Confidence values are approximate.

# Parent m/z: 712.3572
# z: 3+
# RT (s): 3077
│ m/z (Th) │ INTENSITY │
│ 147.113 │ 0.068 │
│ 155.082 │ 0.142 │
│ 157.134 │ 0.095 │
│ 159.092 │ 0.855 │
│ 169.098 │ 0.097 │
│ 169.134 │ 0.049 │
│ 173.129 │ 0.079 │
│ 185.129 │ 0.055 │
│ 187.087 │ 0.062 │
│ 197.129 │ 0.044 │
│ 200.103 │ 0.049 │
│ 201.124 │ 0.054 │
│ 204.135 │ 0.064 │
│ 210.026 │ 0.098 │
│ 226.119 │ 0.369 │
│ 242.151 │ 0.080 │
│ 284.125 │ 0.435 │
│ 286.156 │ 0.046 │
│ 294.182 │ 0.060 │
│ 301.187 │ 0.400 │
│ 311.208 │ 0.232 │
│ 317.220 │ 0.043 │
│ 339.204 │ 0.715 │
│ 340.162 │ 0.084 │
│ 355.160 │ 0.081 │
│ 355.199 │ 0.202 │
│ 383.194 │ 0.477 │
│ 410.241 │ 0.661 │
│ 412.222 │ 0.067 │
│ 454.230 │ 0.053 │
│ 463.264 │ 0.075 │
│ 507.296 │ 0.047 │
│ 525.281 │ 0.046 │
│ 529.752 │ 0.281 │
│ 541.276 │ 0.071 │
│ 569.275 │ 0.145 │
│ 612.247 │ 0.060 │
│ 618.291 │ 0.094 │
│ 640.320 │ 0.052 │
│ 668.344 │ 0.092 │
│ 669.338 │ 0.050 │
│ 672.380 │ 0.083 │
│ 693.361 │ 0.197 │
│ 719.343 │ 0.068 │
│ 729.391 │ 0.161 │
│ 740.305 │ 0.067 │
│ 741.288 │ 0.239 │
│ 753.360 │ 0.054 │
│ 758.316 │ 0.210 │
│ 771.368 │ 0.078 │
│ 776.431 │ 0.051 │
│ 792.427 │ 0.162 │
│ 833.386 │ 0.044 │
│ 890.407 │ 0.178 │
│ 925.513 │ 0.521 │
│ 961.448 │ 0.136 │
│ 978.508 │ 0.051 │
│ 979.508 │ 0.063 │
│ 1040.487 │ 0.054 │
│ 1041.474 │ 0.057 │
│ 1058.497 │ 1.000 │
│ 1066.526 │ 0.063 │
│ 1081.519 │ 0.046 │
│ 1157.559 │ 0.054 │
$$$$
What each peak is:
m/z 147.113: y1
m/z 204.135: y2
m/z 301.187: y3
m/z 618.291: y6
m/z 719.343: y7
m/z 833.386: y8
m/z 890.407: y9
m/z 961.448: y10
m/z 1058.497: y11
m/z 529.752: y11^2
m/z 1157.559: y12
m/z 155.082: b2
m/z 226.119: b3
m/z 339.204: b4
m/z 410.241: b5
m/z 507.296: b6
m/z 693.361: b8
m/z 792.427: b9
m/z 978.508: b10
m/z 412.222: y4-H2O
m/z 1040.487: y11-H2O
m/z 1041.474: y11-NH3
m/z 311.208: a4
m/z 157.134: int(AL-CO)
m/z 169.098: int(AP)
m/z 169.134: int(VP-CO)
m/z 185.129: int(AL)
m/z 197.129: int(VP)
m/z 242.151: int(GAL)
m/z 284.125: int(PAD)
m/z 286.156: int(VW)
m/z 340.162: int(PAGN)
m/z 355.160: int(APAD)
m/z 383.194: int(PADV)
m/z 569.275: int(PADVW)
m/z 668.344: int(PADVWV)
m/z 159.092: immonium W
m/z 979.508: b10 isotope
Top hit: [+26.0157]-AGALAPADVWVPAGNTGMEPGK
How sure: 90%
Could also be: n/a
Precursor error: -0.9 ppm
Intensity explained: 75%
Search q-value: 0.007
Organism: Gibberella zeae
Observed mass: 2134.050 Da
Order not shown by the fragments: A1-G2, A7-D8, G17-E19

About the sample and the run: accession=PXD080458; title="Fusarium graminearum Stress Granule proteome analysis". The origin of the sample is Fusarium graminearum. Experimental condition: extract: stress granule-enriched fraction. The digest was prepared with trypsin. Data were collected on Q Exactive.